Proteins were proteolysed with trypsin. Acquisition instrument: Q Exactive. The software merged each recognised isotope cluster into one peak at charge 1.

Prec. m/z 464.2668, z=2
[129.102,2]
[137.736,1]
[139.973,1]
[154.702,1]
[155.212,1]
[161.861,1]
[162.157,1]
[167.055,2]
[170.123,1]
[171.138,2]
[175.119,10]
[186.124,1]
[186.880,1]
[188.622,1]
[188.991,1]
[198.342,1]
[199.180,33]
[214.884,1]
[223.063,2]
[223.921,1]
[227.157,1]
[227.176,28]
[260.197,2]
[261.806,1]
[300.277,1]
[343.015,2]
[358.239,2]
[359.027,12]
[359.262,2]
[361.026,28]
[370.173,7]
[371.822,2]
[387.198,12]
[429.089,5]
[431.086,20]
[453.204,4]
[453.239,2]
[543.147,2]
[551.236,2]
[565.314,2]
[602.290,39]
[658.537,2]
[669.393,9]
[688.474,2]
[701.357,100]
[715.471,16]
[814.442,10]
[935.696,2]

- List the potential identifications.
  ILVSQPDR
ID confidence: very high

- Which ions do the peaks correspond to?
  y1 (175.119), a2 (199.180), b2 (227.176), y3-NH3 (370.173), y3 (387.198), y5 (602.290), y6 (701.357), y7 (814.442)

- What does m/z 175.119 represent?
  m/z 175.119: y1, the last residue (R), charge 1+.